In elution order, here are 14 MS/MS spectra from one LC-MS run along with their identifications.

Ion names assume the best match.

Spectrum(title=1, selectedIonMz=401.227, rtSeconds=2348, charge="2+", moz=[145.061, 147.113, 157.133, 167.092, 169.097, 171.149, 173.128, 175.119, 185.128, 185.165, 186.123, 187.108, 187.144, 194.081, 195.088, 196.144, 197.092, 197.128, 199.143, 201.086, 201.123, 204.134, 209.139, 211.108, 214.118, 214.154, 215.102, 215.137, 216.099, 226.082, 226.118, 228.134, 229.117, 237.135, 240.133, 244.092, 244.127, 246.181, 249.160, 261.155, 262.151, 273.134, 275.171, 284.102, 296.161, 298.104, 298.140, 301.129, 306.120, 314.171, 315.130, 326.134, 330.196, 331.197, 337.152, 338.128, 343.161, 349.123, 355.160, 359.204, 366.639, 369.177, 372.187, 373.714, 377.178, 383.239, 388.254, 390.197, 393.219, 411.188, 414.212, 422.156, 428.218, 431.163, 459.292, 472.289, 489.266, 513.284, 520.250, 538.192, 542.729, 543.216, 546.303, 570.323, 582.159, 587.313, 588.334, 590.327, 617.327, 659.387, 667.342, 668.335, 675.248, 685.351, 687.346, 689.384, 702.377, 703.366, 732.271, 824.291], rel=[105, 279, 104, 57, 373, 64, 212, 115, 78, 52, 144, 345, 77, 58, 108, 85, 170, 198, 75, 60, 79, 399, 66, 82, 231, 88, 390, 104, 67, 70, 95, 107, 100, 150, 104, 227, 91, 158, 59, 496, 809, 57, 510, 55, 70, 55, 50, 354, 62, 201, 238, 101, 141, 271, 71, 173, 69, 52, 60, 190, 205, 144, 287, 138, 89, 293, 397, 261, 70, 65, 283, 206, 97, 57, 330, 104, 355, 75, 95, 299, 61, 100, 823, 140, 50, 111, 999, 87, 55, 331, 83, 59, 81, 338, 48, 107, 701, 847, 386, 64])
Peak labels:
588.33	y6
702.38	y7
275.17	y3
204.13	y2
388.25	y4
187.11	y2-NH3
685.35	y7-NH3
459.29	y5
147.11	y1
315.13	internal NEA
214.12	b2
314.17	internal EAL
197.09	b2-NH3
186.12	a2
570.32	y6-H2O
326.13	b3-NH3
296.16	internal EAL-H2O
343.16	b3
First choice: VNEALAGK (confidence 0.99)
Chemical formula: C34H60N10O12
Share of listed intensity explained: 30%
Neutral mass: 800.439 Da
Order not fixed by the main ion series: none

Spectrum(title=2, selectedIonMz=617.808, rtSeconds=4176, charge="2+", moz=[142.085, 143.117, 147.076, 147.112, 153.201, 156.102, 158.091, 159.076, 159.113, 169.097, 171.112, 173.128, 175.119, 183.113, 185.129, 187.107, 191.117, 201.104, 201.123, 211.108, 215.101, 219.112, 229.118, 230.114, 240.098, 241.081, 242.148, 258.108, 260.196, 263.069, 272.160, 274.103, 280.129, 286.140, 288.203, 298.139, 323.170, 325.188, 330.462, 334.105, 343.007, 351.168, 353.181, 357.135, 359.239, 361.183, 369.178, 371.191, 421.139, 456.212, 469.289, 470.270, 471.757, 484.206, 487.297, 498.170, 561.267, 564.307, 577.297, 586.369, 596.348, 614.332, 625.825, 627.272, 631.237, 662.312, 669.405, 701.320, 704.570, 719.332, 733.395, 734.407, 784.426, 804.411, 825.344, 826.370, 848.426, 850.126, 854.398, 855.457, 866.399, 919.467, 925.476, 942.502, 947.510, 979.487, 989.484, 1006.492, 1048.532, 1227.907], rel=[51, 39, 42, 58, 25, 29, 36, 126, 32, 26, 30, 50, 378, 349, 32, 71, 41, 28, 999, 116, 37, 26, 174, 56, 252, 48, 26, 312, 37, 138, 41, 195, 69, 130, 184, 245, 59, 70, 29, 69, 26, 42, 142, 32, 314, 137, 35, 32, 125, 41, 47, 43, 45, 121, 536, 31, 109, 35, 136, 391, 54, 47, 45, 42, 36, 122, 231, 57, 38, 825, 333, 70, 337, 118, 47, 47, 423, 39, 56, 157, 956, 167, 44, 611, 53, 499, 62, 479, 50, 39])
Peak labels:
201.12	a2
942.50	y9-CH4SO
487.30	y4
1006.49	y9
848.43	y7
586.37	y5
175.12	y1
784.43	y7-CH4SO
733.40	y6
359.24	y3
298.14	b3-H2O
669.41	y6-CH4SO
274.10	internal SAD
288.20	y2
229.12	b2
919.47	y8
421.14	internal SADM(+15.99)
484.21	b5-H2O
211.11	b2-H2O
334.11	internal ADM(+15.99)
989.48	y9-NH3
469.29	y4-H2O
470.27	y4-NH3
158.09	y1-NH3
631.24	b6-H2O
369.18	b4-H2O
First choice: EVSADM(+15.99)VQALR (confidence 0.99)
Chemical formula: C50H87N15O19S
Share of listed intensity explained: 50%
Neutral mass: 1233.601 Da
Order not fixed by the main ion series: E1-V2

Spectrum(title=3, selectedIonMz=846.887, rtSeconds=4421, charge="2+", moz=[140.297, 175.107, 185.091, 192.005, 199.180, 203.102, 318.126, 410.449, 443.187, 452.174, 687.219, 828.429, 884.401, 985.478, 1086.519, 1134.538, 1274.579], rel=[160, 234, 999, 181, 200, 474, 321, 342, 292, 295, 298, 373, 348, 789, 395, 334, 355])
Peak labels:
185.09	b2-H2O
985.48	y8
203.10	b2
1086.52	y9
1274.58	y11
884.40	y7
318.13	internal TTD
175.11	a2
First choice: TTTDSTTTNDLM(+15.99)TFK (confidence 0.90)
Chemical formula: C69H113N17O30S
Share of listed intensity explained: 61%
Neutral mass: 1691.759 Da
Order not fixed by the main ion series: T3-D4, S5-T6, N9-K15

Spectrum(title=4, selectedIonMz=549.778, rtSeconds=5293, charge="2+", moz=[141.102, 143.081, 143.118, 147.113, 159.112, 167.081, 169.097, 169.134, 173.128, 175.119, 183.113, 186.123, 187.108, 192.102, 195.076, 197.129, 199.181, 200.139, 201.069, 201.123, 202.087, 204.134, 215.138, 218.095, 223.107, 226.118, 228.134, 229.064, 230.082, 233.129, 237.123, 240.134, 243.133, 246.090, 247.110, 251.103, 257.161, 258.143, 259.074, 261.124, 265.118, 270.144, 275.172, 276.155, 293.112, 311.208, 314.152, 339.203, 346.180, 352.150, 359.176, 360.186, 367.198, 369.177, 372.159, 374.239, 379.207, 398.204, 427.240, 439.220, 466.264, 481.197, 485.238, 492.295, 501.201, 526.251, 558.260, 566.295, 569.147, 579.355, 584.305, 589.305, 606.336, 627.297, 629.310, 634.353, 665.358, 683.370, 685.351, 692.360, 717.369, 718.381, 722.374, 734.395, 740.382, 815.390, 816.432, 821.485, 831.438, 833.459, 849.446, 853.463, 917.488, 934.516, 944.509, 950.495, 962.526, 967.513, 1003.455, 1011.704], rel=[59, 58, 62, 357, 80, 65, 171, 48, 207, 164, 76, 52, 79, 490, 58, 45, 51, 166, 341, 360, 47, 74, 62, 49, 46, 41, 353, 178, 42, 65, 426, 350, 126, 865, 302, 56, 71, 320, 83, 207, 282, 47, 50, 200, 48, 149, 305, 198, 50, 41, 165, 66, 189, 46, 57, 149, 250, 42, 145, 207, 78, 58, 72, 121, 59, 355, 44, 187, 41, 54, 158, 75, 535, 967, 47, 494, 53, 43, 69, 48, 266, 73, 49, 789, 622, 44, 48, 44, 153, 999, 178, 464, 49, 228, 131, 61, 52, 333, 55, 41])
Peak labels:
627.30	y5
246.09	b2
740.38	y6
853.46	y7
147.11	y1
526.25	y4
967.51	y8
258.14	y2-H2O
314.15	y5^2
439.22	y3
276.16	y2
229.06	b2-NH3
359.18	b3
427.24	y7^2
722.37	y6-H2O
218.10	a2
352.15	internal TSY
First choice: MNLLTSYEK (confidence 0.99)
Chemical formula: C48H79N11O16S
Share of listed intensity explained: 32%
Neutral mass: 1097.541 Da
Order not fixed by the main ion series: none
Likely interfering peptide: YTVQNLGFR (2+), giving y1 175.12, b2 265.12, y3 379.21, y4 492.30, y5 606.34, y6 734.40, y7 833.46, y8 934.52

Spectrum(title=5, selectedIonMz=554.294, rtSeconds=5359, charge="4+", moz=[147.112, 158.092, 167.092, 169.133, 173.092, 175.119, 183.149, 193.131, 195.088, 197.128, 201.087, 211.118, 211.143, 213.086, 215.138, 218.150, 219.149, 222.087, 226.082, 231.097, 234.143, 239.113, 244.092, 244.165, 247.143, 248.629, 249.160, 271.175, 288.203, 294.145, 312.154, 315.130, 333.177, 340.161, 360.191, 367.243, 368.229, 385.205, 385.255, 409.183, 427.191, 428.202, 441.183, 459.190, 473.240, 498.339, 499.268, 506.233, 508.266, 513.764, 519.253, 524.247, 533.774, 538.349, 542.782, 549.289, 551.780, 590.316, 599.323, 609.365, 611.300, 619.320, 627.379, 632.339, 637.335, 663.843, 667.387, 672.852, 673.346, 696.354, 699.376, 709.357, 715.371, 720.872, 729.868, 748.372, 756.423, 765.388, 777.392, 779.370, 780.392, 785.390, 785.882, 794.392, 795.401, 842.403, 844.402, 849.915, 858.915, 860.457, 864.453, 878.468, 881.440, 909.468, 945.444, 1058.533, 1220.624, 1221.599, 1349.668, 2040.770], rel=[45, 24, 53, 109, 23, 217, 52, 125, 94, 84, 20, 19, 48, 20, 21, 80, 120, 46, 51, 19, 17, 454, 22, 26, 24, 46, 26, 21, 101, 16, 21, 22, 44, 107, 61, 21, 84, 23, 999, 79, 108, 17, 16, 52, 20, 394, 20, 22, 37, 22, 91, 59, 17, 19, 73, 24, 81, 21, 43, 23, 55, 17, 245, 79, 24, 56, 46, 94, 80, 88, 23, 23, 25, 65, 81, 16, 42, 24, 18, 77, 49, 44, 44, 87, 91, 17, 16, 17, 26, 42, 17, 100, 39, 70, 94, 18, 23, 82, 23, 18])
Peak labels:
385.26	y3
239.11	b2
498.34	y4
627.38	y5
175.12	y1
193.13	y3^2
427.19	b4
340.16	b3
288.20	y2
878.47	b8
672.85	b12^2
794.39	b14^2
368.23	y3-NH3
729.87	b13^2
551.78	b10^2
409.18	b4-H2O
542.78	b10-H2O^2
720.87	b13-H2O^2
524.25	b5
663.84	b12-H2O^2
183.15	internal PI-CO
226.08	internal EN-H2O
211.14	internal PI
785.39	b14-H2O^2
785.88	b14-NH3^2
599.32	b11-H2O^2
756.42	y6
860.46	b8-H2O
508.27	b9^2
858.92	b15^2
637.34	b6
158.09	y1-NH3
765.39	b7
609.37	y5-H2O
244.09	internal EN
506.23	b5-H2O
367.24	y3-H2O
271.18	y2-NH3
499.27	b9-H2O^2
211.12	a2
849.92	b15-H2O^2
619.32	b6-H2O
748.37	b7-NH3
First choice: THTSPIQIHSLENEELPLR (confidence 0.99)
Chemical formula: C96H156N28O32
Share of listed intensity explained: 64%
Neutral mass: 2213.147 Da
Order not fixed by the main ion series: T1-H2, L11-E12
Likely interfering peptide: FVPVYITENM(+15.99)IGHK (3+), giving y1 147.11, b2 247.14, y7 844.40, y8 945.44, y9 1058.53, y10 1221.60

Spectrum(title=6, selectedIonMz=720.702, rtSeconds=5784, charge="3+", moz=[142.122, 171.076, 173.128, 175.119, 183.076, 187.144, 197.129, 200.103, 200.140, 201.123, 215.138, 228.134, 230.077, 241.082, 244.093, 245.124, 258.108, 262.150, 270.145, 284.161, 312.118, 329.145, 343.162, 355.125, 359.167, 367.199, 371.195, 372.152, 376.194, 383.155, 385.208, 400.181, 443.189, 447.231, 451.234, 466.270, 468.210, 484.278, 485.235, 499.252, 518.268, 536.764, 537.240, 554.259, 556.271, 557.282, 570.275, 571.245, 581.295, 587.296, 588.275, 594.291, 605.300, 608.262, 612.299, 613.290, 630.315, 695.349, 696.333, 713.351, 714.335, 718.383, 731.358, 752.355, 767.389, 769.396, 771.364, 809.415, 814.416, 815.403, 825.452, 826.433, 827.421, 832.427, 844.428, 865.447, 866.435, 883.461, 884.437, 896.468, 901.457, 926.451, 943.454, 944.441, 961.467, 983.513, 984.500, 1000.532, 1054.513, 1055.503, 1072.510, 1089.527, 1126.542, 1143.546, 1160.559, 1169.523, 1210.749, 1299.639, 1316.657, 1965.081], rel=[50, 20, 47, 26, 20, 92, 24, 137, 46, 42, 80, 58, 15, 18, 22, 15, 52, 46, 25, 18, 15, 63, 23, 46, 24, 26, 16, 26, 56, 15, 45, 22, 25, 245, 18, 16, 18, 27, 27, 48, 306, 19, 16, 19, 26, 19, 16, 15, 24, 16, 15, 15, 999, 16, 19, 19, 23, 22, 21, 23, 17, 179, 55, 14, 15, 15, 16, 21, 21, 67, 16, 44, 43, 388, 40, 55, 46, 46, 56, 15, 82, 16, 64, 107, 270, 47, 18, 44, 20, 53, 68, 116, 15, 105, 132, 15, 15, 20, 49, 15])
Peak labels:
605.30	y6
832.43	y8
518.27	y5
961.47	y9
447.23	y4
718.38	y7
200.10	internal AQ
1160.56	y11
1089.53	y10
944.44	y9-NH3
1143.55	y11-NH3
187.14	a2
901.46	b9
215.14	b2
1072.51	y10-NH3
815.40	y8-NH3
943.45	y9-H2O
329.15	internal VDN
228.13	internal NL
884.44	b9-NH3
376.19	y3
731.36	b7
258.11	internal QE
1316.66	y13
983.51	b10-NH3
173.13	internal TV-CO
200.14	internal NL-CO
883.46	b9-H2O
262.15	y2
385.21	b4-H2O
1000.53	b10
826.43	b8-H2O
827.42	b8-NH3
201.12	internal TV
844.43	b8
484.28	b5-H2O
485.24	internal QENL
372.15	internal QEN
175.12	y1
443.19	internal AQEN
359.17	y3-NH3
197.13	b2-H2O
343.16	internal DNL
713.35	b7-H2O
630.32	y12^2
400.18	internal DNLG
244.09	internal EN
814.42	y8-H2O
1299.64	y13-NH3
284.16	b3-H2O
714.34	b7-NH3
587.30	y6-H2O
245.12	y2-NH3
588.28	y6-NH3
230.08	internal DN
First choice: LTSTVDNLGVAQENLSAANSR (confidence 0.99)
Chemical formula: C88H150N28O35
Share of listed intensity explained: 83%
Neutral mass: 2159.084 Da
Order not fixed by the main ion series: L1-T2, S3-N7

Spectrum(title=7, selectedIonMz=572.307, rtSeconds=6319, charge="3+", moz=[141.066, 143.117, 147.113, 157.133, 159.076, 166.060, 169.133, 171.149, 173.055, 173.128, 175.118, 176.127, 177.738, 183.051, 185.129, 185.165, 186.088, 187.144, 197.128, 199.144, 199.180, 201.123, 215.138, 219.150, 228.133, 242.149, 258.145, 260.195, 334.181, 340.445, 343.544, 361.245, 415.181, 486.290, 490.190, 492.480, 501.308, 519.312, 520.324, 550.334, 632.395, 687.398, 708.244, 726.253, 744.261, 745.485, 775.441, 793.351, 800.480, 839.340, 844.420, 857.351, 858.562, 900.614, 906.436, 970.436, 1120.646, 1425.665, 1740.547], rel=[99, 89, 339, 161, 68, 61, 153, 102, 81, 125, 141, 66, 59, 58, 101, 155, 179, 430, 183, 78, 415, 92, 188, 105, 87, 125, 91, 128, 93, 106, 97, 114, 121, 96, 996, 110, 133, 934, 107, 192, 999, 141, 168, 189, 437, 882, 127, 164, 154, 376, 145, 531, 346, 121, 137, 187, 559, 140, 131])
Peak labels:
632.40	y6
519.31	y5
745.49	y7
857.35	b8
744.26	b7
187.14	internal TI-CO
839.34	b8-H2O
858.56	y8
147.11	y1
726.25	b7-H2O
215.14	internal TI
970.44	b9
197.13	internal TI-H2O
793.35	b8-CH4SO
906.44	b9-CH4SO
501.31	y5-H2O
260.20	y2
361.25	y3
141.07	internal GT-H2O
173.06	internal GD
159.08	internal GT
First choice: EM(+15.99)HGGDTIIILGTTLK (confidence 0.99)
Chemical formula: C74H127N19O25S
Share of listed intensity explained: 53%
Neutral mass: 1713.899 Da
Order not fixed by the main ion series: E1-T7, G12-T13

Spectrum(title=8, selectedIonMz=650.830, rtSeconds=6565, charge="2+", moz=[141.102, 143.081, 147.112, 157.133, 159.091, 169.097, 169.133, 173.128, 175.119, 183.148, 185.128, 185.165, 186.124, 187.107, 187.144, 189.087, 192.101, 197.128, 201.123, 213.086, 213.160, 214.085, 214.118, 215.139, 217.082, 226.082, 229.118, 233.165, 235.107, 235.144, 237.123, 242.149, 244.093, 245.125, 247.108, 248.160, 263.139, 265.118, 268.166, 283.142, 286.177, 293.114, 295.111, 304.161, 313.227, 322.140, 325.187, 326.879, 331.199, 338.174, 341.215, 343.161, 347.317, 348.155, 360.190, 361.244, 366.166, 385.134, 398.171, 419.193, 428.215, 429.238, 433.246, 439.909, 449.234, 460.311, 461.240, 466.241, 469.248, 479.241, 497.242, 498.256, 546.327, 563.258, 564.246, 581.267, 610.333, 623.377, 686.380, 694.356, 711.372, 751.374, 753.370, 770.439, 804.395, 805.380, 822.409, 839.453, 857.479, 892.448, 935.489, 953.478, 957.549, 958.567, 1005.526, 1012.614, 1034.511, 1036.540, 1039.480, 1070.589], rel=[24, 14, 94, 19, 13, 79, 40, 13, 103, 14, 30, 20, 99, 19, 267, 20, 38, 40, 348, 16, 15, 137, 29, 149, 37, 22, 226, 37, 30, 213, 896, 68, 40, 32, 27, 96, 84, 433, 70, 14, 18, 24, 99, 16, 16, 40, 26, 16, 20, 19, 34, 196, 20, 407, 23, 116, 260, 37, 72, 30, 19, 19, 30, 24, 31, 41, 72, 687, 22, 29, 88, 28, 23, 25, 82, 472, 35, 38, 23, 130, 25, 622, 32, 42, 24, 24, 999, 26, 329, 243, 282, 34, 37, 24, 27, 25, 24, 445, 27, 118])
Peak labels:
822.41	y8
237.12	a2
466.24	y4
751.37	y7
581.27	y5
1036.54	y10
265.12	b2
348.16	b3-H2O
935.49	y9
187.14	internal TI-CO
366.17	b3
892.45	b9
215.14	internal TI
694.36	y6
175.12	y1
564.25	y5-NH3
461.24	b4-H2O
268.17	internal TIA-H2O
242.15	internal IAG
197.13	internal TI-H2O
245.13	y2-NH3
185.13	internal IA
235.11	internal FS
247.11	b2-H2O
563.26	y5-H2O
804.40	y8-H2O
805.38	y8-NH3
157.13	internal IA-CO
338.17	a3
286.18	internal TIA
First choice: TYTIAGLDGFSR (confidence 0.99)
Chemical formula: C58H89N15O19
Share of listed intensity explained: 65%
Neutral mass: 1299.645 Da
Order not fixed by the main ion series: T1-Y2, F10-S11
Likely interfering peptide: VENVSFYVLTK (2+), giving y1 147.11, b2 229.12, y2 248.16, b3 343.16, y3 361.24, y4 460.31, y5 623.38, y6 770.44, y7 857.48, y9 1070.59

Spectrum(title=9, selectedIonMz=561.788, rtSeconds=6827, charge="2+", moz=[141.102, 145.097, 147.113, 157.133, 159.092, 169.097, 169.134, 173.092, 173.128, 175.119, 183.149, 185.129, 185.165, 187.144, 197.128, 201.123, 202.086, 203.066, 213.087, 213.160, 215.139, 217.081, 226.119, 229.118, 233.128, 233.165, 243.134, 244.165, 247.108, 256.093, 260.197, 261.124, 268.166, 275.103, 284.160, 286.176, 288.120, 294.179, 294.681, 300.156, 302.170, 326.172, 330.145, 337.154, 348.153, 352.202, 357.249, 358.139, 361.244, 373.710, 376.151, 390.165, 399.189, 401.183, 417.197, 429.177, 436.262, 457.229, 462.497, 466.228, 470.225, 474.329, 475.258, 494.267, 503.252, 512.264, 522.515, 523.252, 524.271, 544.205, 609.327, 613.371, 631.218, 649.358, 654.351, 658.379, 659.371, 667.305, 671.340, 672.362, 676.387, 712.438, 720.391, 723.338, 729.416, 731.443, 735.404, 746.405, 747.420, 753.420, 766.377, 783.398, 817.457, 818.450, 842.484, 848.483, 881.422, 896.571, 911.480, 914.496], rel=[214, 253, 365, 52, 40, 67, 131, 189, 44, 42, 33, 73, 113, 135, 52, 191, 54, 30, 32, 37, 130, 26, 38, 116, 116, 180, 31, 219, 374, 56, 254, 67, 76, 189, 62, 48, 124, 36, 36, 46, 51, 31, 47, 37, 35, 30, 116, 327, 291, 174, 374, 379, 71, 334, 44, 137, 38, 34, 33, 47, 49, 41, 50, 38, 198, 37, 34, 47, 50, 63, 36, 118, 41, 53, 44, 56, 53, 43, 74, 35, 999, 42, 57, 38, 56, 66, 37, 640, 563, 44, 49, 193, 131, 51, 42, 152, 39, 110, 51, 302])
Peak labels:
676.39	y6
747.42	y7
247.11	a2
376.15	b3
147.11	y1
358.14	b3-H2O
361.24	y3
260.20	y2
275.10	b2
429.18	b4-H2O
288.12	internal TAD
544.21	b5-H2O
284.16	internal SLT-H2O
658.38	y6-H2O
729.42	y7-H2O
302.17	internal SLT
417.20	internal DSLT
474.33	y4
348.15	a3
First choice: (-17.03)-QYTADSLTLK (confidence 0.99)
Chemical formula: C50H79N11O18
Share of listed intensity explained: 37%
Neutral mass: 1121.561 Da
Order not fixed by the main ion series: Q1-Y2, D5-S6

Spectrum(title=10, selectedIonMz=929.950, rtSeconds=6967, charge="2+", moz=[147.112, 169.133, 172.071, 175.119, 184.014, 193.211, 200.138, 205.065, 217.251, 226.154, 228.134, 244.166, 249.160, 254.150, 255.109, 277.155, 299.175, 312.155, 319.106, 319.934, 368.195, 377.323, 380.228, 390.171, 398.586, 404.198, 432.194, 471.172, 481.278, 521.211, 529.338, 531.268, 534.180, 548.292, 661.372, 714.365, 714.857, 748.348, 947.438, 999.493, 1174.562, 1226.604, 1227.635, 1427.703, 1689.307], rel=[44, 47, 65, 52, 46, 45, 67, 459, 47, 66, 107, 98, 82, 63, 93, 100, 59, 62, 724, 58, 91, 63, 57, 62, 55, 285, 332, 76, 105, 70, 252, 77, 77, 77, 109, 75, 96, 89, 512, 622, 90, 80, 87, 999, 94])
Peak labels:
1427.70	y13
319.11	b3
947.44	y8
205.07	b2
432.19	b4
404.20	a4
228.13	internal NL
481.28	internal PGVNL
244.17	y2
255.11	b3-CH4SO
368.20	b4-CH4SO
1174.56	y10
714.37	y13^2
200.14	internal NL-CO
226.15	y2-H2O
254.15	internal PGV
312.16	internal PVD
147.11	y1
First choice: GM(+15.99)NLPGVNLPVDC(+57.02)MTPK (confidence 0.90)
Chemical formula: C78H131N21O25S3
Share of listed intensity explained: 62%
Neutral mass: 1857.885 Da
Order not fixed by the main ion series: G1-M2, P5-V7, N8-L9, P10-T15

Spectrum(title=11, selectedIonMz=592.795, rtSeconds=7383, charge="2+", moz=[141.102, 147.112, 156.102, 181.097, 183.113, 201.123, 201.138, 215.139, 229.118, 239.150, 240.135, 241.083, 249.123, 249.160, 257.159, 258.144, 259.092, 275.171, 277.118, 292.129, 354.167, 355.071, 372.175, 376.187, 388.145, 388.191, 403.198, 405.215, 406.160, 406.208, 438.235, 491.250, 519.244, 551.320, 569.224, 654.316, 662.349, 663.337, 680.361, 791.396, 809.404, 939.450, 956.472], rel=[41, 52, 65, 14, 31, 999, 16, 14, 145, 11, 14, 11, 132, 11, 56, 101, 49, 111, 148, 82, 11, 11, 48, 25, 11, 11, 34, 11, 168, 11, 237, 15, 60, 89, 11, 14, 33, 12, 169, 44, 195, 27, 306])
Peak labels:
201.12	a2
956.47	y7
438.24	y3
809.40	y6
680.36	y5
406.16	internal FEE
277.12	internal FE
229.12	b2
249.12	internal FE-CO
275.17	y2
258.14	y2-NH3
551.32	y4
292.13	internal YQ
519.24	internal IFEE
257.16	y2-H2O
147.11	y1
259.09	internal EE
372.18	internal EEI
791.40	y6-H2O
662.35	y5-H2O
939.45	y7-NH3
376.19	b3
663.34	y5-NH3
354.17	internal EEI-H2O
405.22	internal IYQ
241.08	internal EE-H2O
First choice: DIFEEIYQK (confidence 0.99)
Chemical formula: C55H81N11O18
Share of listed intensity explained: 91%
Neutral mass: 1183.575 Da
Order not fixed by the main ion series: D1-I2

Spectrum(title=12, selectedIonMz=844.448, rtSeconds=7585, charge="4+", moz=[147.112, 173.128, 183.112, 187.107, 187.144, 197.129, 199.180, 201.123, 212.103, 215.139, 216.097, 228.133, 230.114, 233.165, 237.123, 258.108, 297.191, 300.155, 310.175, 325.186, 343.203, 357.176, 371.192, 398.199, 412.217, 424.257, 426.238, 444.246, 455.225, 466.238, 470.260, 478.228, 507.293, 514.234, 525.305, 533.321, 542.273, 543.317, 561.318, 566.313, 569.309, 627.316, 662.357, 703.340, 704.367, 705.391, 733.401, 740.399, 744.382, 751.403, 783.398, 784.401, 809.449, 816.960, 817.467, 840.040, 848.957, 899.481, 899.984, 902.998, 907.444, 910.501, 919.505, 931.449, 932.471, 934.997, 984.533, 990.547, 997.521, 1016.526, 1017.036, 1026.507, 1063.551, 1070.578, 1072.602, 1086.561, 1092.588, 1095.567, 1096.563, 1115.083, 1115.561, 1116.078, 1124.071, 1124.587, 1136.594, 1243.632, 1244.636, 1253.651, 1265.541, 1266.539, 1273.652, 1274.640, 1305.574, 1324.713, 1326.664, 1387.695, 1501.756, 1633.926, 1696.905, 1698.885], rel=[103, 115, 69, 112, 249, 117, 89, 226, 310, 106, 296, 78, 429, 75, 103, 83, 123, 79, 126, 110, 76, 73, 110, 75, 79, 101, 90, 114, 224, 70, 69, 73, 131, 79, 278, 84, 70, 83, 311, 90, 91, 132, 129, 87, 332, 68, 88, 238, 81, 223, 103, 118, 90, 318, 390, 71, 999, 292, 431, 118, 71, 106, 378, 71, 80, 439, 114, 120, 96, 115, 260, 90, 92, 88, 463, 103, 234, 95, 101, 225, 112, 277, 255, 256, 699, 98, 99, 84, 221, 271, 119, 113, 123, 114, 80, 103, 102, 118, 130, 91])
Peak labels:
848.96	y15^2
1136.59	y10
1072.60	y10-CH4SO
935.00	y17^2
899.98	y16^2 isotope
230.11	b3
817.47	y15-CH4SO^2 isotope
816.96	y15-CH4SO^2
212.10	b3-H2O
216.10	internal GGT
899.48	y16^2
525.31	b6-H2O
1017.04	y18^2 isotope
1124.07	y21^2
740.40	y6
1115.08	y21-H2O^2
627.32	y5
1696.91	y15
310.18	y2
1273.65	y11
903.00	y17-CH4SO^2
1016.53	y18^2
444.25	b5
984.53	y18-CH4SO^2
1115.56	y21-NH3^2
325.19	b4-H2O
910.50	y8
1086.56	y20-H2O^2
147.11	y1
1387.70	y12
424.26	internal PVIN
1243.63	y24-H2O^2
997.52	b11-H2O
1095.57	y20^2
426.24	b5-H2O
566.31	y15^3
543.32	b6
1326.66	b15-NH3
300.16	internal EVA
514.23	y4
228.13	internal IGG
343.20	b4
First choice: GATITVTNIGSIGGTYATPVINHPEVAILGM(+15.99)YK (confidence 0.99)
Chemical formula: C151H244N38O47S
Share of listed intensity explained: 54%
Neutral mass: 3373.763 Da
Order not fixed by the main ion series: G1-T3, T7-I12, G14-T15, P19-I21, P24-E25, V26-A27, G30-M31

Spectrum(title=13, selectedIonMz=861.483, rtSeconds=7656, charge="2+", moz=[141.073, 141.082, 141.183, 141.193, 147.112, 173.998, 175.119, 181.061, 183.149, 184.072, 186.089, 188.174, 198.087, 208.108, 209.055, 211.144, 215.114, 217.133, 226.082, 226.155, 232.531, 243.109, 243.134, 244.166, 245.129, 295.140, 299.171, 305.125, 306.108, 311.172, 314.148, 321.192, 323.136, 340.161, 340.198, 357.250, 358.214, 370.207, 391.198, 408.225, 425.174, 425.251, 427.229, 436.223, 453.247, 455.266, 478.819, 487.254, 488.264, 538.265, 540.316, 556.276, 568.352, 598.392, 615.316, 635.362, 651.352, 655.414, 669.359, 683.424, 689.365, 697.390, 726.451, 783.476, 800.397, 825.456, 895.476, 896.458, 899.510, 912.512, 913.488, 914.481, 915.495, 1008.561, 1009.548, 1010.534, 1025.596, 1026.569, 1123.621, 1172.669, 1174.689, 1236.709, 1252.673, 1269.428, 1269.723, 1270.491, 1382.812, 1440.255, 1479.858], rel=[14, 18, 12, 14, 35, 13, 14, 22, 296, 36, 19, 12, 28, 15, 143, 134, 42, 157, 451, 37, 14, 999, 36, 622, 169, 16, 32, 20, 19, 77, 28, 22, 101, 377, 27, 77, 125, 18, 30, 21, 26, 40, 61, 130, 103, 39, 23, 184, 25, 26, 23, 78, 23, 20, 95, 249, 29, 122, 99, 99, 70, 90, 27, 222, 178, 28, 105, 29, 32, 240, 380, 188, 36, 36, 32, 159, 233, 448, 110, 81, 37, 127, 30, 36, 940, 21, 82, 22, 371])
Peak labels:
243.11	b2
1269.72	y12
244.17	y2
226.08	b2-NH3
340.16	b3
1479.86	y14
183.15	internal PL-CO
635.36	y12^2
912.51	y9
1025.60	y10
783.48	y8
487.25	internal PFLE
245.13	internal PF
217.13	internal PF-CO
211.14	internal PL
436.22	b4-NH3
358.21	internal LPF
655.41	y6
453.25	b4
323.14	b3-NH3
615.32	internal PFLEGA
697.39	internal PLPFLE
1382.81	y13
1172.67	y11
357.25	y3
215.11	a2
425.25	a4
455.27	internal PLPF
226.16	y2-H2O
243.13	internal LE
147.11	y1
299.17	internal GQI
314.15	internal GAGQ
726.45	y7
568.35	internal PLPFL
598.39	y5
186.09	internal GQ
370.21	internal AGQI
First choice: NQPLPFLEGAGQIIPK (confidence 0.99)
Chemical formula: C80H128N20O22
Share of listed intensity explained: 69%
Neutral mass: 1720.951 Da
Order not fixed by the main ion series: N1-Q2, Q12-I13

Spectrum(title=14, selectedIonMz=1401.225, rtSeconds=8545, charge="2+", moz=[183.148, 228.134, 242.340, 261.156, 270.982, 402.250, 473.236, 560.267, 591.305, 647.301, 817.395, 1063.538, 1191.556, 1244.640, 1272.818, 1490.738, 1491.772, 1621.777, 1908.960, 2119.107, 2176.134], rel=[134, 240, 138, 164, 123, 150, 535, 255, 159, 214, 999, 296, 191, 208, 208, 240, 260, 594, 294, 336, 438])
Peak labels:
817.40	y8
1621.78	y15
473.24	y4
2176.13	y21
2119.11	y20
1063.54	y10
1908.96	y18
560.27	y5
228.13	b2
1490.74	y14
647.30	y6
261.16	y2
First choice: NISPTLGPISSIMGEIQFVGLSSPDNK (confidence 0.90)
Chemical formula: C123H201N31O41S
Share of listed intensity explained: 75%
Neutral mass: 2800.435 Da
Order not fixed by the main ion series: N1-I2, S3-L6, P8-I9, S10-I12, G14-Q17, F18-V19, G20-L21, P24-D25, N26-K27

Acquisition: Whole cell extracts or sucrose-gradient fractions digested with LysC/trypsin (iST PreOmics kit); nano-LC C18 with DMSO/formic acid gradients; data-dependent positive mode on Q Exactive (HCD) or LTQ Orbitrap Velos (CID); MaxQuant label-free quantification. The sample: organism: Bdellovibrio bacteriovorus; material: cells; extract: whole cell extract; method: Q Exactive, HCD, 120 min gradient. Digestion protease: trypsin. The fragments were produced by HCD.